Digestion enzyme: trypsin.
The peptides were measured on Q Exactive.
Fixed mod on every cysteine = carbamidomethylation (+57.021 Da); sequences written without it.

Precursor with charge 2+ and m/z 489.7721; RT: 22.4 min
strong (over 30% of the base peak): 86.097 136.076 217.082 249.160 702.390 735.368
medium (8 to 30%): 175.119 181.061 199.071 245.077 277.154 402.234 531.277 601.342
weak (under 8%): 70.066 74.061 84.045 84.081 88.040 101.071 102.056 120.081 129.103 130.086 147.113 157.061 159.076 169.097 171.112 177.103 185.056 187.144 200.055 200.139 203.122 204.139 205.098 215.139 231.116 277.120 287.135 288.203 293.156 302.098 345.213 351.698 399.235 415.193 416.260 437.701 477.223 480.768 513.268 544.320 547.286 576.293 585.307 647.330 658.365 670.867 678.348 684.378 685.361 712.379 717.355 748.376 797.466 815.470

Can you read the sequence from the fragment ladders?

The precursor, m/z 489.7721 with charge state 2+, has neutral mass 977.530 Da.

y series read C-terminus first; origin at water plus a proton (19.018):
y1 175.119: +156.101 = R
y2 288.203: +113.084 = L/I
y3 416.260: +128.057 = Q
y4 544.320: +128.060 = Q
y5 601.342: +57.022 = G
y6 702.390: +101.048 = T
y7 815.470: +113.080 = L/I
From the last y ion to the whole peptide (MH+): 163.07 = Y

Peptide: YITGQQIR | calculated mass: 977.529 Da. Caveat: nothing in these steps tells L from I.

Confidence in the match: very high, 99%
Labelled peaks: 74.061 -> Imm-T; 84.045 -> Imm-Q-NH3; 86.097 -> Imm-L/I; 101.071 -> Imm-Q; 136.076 -> Imm-Y; 159.076 -> int TG; 175.119 -> y_1; 187.144 -> int IT-CO; 215.139 -> int IT; 249.160 -> a_2; 277.154 -> b_2; 287.135 -> int TGQ; 288.203 -> y_2; 351.698 -> y_6²⁺; 399.235 -> y_3-NH3; 415.193 -> int TGQQ; 416.260 -> y_3; 480.768 -> parent-H2O²⁺; 544.320 -> y_4; 601.342 -> y_5; 684.378 -> y_6-H2O; 685.361 -> y_6-NH3; 702.390 -> y_6; 797.466 -> y_7-H2O; 815.470 -> y_7